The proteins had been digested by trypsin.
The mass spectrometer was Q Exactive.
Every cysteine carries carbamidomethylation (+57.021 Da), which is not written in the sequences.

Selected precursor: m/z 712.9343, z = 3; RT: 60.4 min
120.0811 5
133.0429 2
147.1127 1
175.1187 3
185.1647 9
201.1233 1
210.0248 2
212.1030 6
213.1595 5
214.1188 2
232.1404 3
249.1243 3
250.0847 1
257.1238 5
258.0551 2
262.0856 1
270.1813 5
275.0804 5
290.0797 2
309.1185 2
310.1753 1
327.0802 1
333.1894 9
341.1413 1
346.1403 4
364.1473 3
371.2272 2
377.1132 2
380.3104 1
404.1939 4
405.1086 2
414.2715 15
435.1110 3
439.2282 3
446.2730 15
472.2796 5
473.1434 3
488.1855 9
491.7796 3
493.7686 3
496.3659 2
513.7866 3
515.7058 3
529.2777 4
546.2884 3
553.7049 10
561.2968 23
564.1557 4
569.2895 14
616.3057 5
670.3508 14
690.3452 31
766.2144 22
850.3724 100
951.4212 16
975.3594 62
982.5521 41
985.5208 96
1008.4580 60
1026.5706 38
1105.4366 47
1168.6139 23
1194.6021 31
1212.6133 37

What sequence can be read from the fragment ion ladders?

Converting the precursor at m/z 712.9343 (3+) to neutral mass gives 2135.781 Da.

Stepping through the y ions from the C-terminus, beginning from water plus a proton (19.018):
y1 175.1187: +156.1009 = R
y2 232.1404: +57.0217 = G
y3 333.1894: +101.0490 = T
y4 446.2730: +113.0836 = L/I
y5 561.2968: +115.0238 = D
y6 690.3452: +129.0484 = E
y7 850.3724: +160.0272 = C(+57.02)
y8 951.4212: +101.0488 = T
y9 1008.4580: +57.0368 = G
From the end of the y ladder to the whole peptide (MH+): 1128.33 = an unresolved gap

We read the b series from the N-terminus, starting from a proton (1.007):
b2 275.0804: +274.0731 = possibly C(+57.02) + N (order not shown)
b3 435.1110: +160.0306 = C(+57.02)
b4 564.1557: +129.0447 = E
b6 766.2144: +202.0587 = possibly A + M, or D + S (order not shown)

The complement of y 1008.4580 lies 363.12 from b 766.2144: an unresolved gap

What the steps support is [274.0731 Da]CE[202.0587 Da][363.12 Da]GTCEDLTGR; they leave the rest open. Mass does not tell L from I, so L stands for either.

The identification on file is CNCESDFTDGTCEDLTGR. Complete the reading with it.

274.0731: C[Carbamidomethyl]N, 274.074 by calculation
202.0587: SD, 202.059 by calculation
363.12: FTD, 363.143 by calculation
Calculated mass 2135.783 Da; observed 2135.781 Da.

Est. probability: 0.99
Peak annotations:
850.3724  y7
1008.4580  y9
690.3452  y6
561.2968  y5
766.2144  b6
951.4212  y8
446.2730  y4
333.1894  y3
120.0811  imm(F)
275.0804  b2
564.1557  b4
232.1404  y2
435.1110  b3
175.1187  y1
249.1243  FT internal
405.1086  CED internal
133.0429  a1
377.1132  CES internal
290.0797  CE internal
258.0551  b2-NH3
262.0856  TC internal